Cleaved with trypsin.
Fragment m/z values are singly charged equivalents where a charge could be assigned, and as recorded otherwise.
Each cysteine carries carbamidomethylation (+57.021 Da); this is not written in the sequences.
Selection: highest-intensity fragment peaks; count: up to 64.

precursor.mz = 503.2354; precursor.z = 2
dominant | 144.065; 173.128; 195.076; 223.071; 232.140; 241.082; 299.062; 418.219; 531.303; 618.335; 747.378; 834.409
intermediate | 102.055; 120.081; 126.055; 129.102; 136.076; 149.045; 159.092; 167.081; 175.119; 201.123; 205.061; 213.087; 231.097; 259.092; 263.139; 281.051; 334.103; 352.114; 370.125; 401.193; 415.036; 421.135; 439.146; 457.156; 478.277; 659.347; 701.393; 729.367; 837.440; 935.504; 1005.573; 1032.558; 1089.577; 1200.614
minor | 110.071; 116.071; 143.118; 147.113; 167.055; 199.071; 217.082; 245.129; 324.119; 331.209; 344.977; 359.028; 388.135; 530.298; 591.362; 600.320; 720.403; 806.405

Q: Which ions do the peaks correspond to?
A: 175.119 -> y1+, 232.140 -> y2+, 418.219 -> y3+, 531.303 -> y4+, 618.335 -> y5+, 747.378 -> y6+, 834.409 -> y7+, 259.092 -> b2+, 388.135 -> b3+, 401.193 -> y3-NH3+, 600.320 -> y5-H2O+, 729.367 -> y6-H2O+, 241.082 -> b2-H2O+, 370.125 -> b3-H2O+, 457.156 -> b4-H2O+, 144.065 -> a1+, 231.097 -> a2+, 173.128 -> internal SL-CO, 199.071 -> internal SE-H2O, 201.123 -> internal SL, 217.082 -> internal SE, 102.055 -> E immonium, 159.092 -> W immonium

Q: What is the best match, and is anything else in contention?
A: [Acetyl]-ESESLWGR
Probability correct: 90%

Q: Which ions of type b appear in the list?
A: b2 and b3.